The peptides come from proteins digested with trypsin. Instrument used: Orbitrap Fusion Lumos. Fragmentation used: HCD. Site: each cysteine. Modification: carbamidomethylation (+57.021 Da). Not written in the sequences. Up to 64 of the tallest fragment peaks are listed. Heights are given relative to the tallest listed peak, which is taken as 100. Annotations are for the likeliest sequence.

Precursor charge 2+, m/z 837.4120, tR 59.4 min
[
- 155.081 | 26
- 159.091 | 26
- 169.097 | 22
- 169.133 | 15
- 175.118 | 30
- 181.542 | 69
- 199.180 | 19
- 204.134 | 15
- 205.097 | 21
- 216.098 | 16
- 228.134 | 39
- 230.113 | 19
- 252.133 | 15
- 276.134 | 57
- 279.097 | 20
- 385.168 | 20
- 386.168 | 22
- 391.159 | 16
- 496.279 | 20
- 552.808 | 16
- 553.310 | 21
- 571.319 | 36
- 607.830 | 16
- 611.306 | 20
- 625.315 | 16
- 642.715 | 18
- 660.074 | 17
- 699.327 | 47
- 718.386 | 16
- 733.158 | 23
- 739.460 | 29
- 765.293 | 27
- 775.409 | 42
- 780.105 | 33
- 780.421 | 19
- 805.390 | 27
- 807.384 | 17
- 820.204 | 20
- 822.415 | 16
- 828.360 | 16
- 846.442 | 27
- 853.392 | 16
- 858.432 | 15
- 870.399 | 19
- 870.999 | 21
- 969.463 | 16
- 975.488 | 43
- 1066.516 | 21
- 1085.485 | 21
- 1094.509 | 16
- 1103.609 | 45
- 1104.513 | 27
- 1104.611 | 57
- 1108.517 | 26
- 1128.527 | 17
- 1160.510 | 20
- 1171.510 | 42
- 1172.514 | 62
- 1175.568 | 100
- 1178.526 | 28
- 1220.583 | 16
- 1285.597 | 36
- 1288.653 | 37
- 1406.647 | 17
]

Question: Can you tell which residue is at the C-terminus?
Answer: Arginine, symbol R.

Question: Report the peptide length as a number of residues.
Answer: Residue count: 16.

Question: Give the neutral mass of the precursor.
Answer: 1672.809 Da, which is the difference m/z − 1.00728 multiplied by 2.

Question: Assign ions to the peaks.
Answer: 175.118 [y1]; 571.319 [y5]; 718.386 [y6]; 775.409 [y7]; 846.442 [y8]; 975.488 [y9]; 1175.568 [y11]; 1288.653 [y12]; 386.168 [b4]; 699.327 [b7]; 553.310 [y5-H2O]; 1085.485 [b11-H2O]; 230.113 [a3]; 276.134 [int(AGF)]

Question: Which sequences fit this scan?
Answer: DAAQLAEEAGFPEVAR
Posterior probability: 0.99